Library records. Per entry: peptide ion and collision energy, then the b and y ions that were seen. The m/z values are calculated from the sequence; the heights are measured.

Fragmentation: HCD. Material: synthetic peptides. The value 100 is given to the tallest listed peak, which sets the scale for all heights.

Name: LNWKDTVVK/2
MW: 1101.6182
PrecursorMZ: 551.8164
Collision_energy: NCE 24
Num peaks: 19
147.113 69 y1
228.134 65 b2
246.181 53 y2
345.250 5 y3
414.214 14 b3
429.229 6 b7++
438.253 56 y7++
446.297 26 y4
478.764 5 b8++
495.274 100 y8++
542.309 7 b4
561.324 33 y5
657.336 21 b5
689.419 46 y6
758.383 7 b6
857.452 51 b7
875.499 85 y7
956.520 54 b8
989.541 11 y8

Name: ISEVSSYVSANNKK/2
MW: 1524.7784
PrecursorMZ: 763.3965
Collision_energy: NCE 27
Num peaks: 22
147.113 4 y1
201.123 20 b2
330.166 37 b3
389.251 3 y3
429.234 14 b4
503.294 7 y4
505.767 3 y9++
516.266 3 b5
549.283 9 y10++
574.331 11 y5
598.817 23 y11++
661.363 40 y6
663.338 25 y12++
706.854 38 y13++
760.431 35 y7
865.430 4 b8
923.495 19 y8
1010.527 41 y9
1097.559 100 y10
1196.627 21 y11
1325.670 9 y12
1412.702 9 y13

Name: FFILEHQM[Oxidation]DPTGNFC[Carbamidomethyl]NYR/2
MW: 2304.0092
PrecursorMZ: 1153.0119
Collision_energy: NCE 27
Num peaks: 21
175.119 4 y1
295.144 17 b2
408.228 13 b3
452.225 3 y3
521.312 3 b4
612.256 7 y4
787.414 16 b6
828.338 35 y13++
892.859 14 y14++
915.472 14 b7
930.389 13 y7
949.401 23 y15++
1005.943 11 y16++
1062.508 9 b8
1128.489 100 y9
1177.535 46 b9
1243.516 12 y10
1390.551 13 y11
1518.610 15 y12
1655.669 13 y13
1693.768 3 b14

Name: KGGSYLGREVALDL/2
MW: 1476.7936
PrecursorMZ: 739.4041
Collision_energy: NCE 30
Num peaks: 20
132.102 4 y1
186.124 6 b2
247.129 21 y2
330.177 3 b4
360.213 5 y3
493.241 5 b5
524.283 16 b10++
559.801 49 b11++
606.325 7 b6
616.343 53 b12++
673.857 100 b13++
872.484 21 y8
985.568 11 y9
1047.558 8 b10
1118.595 12 b11
1148.631 7 y10
1231.679 8 b12
1235.663 4 y11
1292.684 10 y12
1349.706 34 y13

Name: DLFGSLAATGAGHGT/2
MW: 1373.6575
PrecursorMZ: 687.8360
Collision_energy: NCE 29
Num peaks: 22
229.118 96 b2
314.146 24 y3
371.167 26 y4
376.187 23 b3
428.220 1 y10++
433.208 21 b4
442.204 13 y5
499.226 54 y6
520.240 17 b5
573.781 16 y13++
600.274 61 y7
630.323 3 y14++
633.324 8 b6
671.311 83 y8
704.361 9 b7
742.348 100 y9
775.398 3 b8
855.432 36 y10
876.446 1 b9
942.464 23 y11
999.485 65 y12
1146.554 21 y13

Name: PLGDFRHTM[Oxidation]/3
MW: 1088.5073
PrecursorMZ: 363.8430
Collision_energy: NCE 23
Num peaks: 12
166.053 14 y1
211.144 11 b2
267.101 11 y2
268.166 3 b3
343.685 2 b6++
354.168 100 y5++
383.193 41 b4
411.682 2 y6++
412.214 10 b7++
440.193 32 y7++
462.738 4 b8++
496.735 41 y8++

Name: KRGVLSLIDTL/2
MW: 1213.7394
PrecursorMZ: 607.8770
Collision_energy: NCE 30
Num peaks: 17
132.102 10 y1
233.150 48 y2
285.203 2 b2
321.208 2 b6++
348.177 9 y3
377.750 26 b7++
434.292 23 b8++
441.293 4 b4
461.261 3 y4
491.806 100 b9++
542.330 44 b10++
554.377 15 b5
641.409 9 b6
754.493 50 b7
867.577 54 b8
982.604 48 b9
1083.652 4 b10

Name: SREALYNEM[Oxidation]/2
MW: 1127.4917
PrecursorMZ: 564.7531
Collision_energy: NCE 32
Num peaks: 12
166.053 93 y1
244.140 7 b2
295.096 19 y2
373.183 7 b3
409.139 14 y3
444.220 27 b4
482.230 8 b8++
557.304 99 b5
572.202 7 y4
720.367 88 b6
834.410 100 b7
963.453 64 b8

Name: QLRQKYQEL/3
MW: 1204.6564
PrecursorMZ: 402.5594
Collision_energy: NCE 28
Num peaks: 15
132.102 100 y1
242.150 4 b2
261.145 4 y2
327.706 3 b5++
389.203 2 y3
398.251 9 b3
409.238 37 b6++
473.267 21 b7++
482.764 12 y7++
526.310 95 b4
537.788 30 b8++
539.306 20 y8++
654.405 11 b5
680.361 3 y5
817.468 7 b6

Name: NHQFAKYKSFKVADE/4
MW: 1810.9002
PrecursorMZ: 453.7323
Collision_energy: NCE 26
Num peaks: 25
148.060 60 y1
252.109 16 b2
263.087 11 y2
362.854 2 y9+++
368.858 4 b9+++
380.168 5 b3
429.231 4 y11+++
445.219 65 b7++
460.579 5 b11+++
493.602 7 b12+++
509.267 11 b8++
517.281 26 b13+++
520.940 11 y13+++
527.236 5 b4
543.777 5 y9++
555.623 100 b14+++
561.288 9 y5
566.626 12 y14+++
598.273 4 b5
607.824 7 y10++
643.343 5 y11++
690.365 5 b11++
726.368 4 b6
775.417 2 b13++
795.388 2 y7